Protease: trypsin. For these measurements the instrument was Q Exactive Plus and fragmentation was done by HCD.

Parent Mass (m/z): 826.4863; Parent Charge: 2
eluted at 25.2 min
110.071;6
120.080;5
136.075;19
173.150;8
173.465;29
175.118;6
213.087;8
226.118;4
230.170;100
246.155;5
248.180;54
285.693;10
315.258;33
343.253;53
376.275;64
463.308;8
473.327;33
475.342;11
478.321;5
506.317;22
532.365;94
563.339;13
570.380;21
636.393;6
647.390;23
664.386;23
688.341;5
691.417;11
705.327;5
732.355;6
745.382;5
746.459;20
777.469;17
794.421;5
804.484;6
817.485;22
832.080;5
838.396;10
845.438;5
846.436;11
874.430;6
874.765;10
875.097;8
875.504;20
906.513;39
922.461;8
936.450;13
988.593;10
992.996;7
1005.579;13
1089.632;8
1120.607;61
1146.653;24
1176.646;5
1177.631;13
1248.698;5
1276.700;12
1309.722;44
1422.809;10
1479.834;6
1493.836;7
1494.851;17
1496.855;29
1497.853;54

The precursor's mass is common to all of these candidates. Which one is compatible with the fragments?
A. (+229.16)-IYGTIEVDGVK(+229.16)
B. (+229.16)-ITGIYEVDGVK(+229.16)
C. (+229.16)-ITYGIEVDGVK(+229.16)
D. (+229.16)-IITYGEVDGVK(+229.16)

Choice A, (+229.16)-IYGTIEVDGVK(+229.16).

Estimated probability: 0.99
Labelled peaks:
* 136.075 = imm. Y
* 230.170 = whole tag
* 315.258 = a(1)
* 343.253 = b(1)
* 376.275 = y(1)
* 475.342 = y(2)
* 478.321 = a(2)
* 506.317 = b(2)
* 532.365 = y(3)
* 563.339 = b(3)
* 636.393 = a(4)
* 647.390 = y(4)
* 664.386 = b(4)
* 746.459 = y(5)
* 777.469 = b(5)
* 817.485 = p-H2O 2+
* 875.504 = y(6)
* 906.513 = b(6)
* 988.593 = y(7)
* 1005.579 = b(7)
* 1089.632 = y(8)
* 1120.607 = b(8)
* 1146.653 = y(9)
* 1177.631 = b(9)
* 1248.698 = a(10)
* 1276.700 = b(10)
* 1309.722 = y(10)